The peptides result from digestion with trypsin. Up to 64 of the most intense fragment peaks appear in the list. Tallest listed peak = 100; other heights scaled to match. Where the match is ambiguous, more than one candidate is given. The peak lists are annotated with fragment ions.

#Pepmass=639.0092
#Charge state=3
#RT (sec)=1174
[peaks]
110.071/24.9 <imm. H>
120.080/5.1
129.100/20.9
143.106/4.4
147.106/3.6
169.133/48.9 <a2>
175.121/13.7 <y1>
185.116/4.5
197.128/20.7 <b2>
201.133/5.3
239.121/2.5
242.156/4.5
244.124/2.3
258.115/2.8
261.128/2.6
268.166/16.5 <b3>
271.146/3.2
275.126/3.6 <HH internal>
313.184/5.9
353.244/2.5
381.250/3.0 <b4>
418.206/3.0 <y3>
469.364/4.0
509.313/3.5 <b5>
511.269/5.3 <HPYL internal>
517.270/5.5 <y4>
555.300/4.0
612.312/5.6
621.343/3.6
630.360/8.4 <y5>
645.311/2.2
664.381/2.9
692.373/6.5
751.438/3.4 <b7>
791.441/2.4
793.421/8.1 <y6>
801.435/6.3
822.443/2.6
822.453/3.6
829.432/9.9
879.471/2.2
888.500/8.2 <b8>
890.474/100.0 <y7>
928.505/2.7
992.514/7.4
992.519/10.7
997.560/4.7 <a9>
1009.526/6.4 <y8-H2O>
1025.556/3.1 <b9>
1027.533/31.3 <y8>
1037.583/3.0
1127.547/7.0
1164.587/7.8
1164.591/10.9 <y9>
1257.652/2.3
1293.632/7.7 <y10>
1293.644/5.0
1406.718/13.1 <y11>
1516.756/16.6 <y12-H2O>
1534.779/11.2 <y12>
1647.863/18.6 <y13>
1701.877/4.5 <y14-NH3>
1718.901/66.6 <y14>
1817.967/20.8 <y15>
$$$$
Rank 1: PVALQIEHHPYLVQDR
ID confidence: very high
Other contenders: none found
Modifications: none
Theoretical neutral mass: 1914.0112 Da
Matched intensity: 74%
Bonds covered: 14 of 15
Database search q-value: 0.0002
Neutral mass: 1914.006 Da